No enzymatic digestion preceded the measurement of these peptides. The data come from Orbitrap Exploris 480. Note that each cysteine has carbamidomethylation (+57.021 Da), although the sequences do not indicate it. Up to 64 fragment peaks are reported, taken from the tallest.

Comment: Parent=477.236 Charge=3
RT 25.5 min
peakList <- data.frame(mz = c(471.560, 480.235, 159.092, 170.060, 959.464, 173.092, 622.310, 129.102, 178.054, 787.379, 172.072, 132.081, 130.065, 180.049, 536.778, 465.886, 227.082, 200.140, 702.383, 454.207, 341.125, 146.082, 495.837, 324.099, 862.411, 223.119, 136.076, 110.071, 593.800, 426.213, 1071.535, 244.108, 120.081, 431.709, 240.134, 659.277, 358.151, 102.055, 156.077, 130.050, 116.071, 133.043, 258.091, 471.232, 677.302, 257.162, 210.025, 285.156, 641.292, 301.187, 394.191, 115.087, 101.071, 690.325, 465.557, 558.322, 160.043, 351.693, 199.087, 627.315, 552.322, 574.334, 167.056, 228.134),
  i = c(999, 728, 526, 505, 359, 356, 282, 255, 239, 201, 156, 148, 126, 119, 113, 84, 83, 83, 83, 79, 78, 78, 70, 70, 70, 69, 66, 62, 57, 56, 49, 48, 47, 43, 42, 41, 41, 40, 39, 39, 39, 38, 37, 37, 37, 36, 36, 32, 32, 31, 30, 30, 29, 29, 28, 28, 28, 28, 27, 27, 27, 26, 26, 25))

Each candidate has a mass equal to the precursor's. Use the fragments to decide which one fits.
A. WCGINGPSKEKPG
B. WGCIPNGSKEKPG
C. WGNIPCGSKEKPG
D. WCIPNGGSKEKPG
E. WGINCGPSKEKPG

Candidate C.

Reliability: 99%
What each peak is:
E immonium 102.06
C(cam) immonium 133.04
W immonium 159.09
GN internal 172.07
y2 173.09
NI-CO internal 200.14
NI internal 228.13
b2 244.11
PC internal 258.09
GNI internal 285.16
y3 301.19
b3-NH3 341.13
y7²⁺ 351.69
b3 358.15
y8²⁺ 431.71
b4-NH3 454.21
b4 471.23
prec-NH3³⁺ 471.56
y9²⁺ 480.24
y10²⁺ 536.78
y5 558.32
y11²⁺ 593.80
y12²⁺ 622.31
y7 702.38
y8 862.41
y9 959.46